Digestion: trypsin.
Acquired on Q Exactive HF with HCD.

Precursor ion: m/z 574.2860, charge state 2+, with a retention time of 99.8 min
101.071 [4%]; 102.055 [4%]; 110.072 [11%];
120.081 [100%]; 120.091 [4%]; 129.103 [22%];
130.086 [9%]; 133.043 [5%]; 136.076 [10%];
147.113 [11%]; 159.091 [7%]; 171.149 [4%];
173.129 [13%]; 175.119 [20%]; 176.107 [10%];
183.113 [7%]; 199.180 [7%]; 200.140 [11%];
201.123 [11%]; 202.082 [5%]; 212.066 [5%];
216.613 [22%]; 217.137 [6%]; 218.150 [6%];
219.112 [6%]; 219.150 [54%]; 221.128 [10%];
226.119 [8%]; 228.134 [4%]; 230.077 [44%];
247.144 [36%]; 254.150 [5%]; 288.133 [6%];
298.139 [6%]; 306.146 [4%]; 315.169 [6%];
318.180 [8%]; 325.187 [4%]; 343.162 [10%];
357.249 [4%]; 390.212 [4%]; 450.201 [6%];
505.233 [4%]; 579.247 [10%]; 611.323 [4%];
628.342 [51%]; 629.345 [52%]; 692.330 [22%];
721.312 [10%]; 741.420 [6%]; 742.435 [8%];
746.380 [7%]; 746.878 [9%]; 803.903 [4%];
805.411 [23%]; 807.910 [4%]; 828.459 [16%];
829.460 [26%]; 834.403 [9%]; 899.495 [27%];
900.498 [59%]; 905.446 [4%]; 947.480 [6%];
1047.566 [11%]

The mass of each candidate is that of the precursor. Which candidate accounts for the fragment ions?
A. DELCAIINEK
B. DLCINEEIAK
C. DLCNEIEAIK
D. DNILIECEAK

Answer: D
Ion types: b and y; matched: 1 for A, 2 for B, 1 for C and 8 for D.

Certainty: firm, 99%
Ions assigned: [(102.055, "immonium E"), (129.103, "y1-H2O"), (130.086, "y1-NH3"), (147.113, "y1"), (200.140, "y2-H2O"), (201.123, "y2-NH3"), (202.082, "a2"), (212.066, "b2-H2O"), (218.150, "y2"), (230.077, "b2"), (315.169, "a3"), (343.162, "b3"), (450.201, "y4"), (579.247, "y5"), (692.330, "y6"), (805.411, "y7")]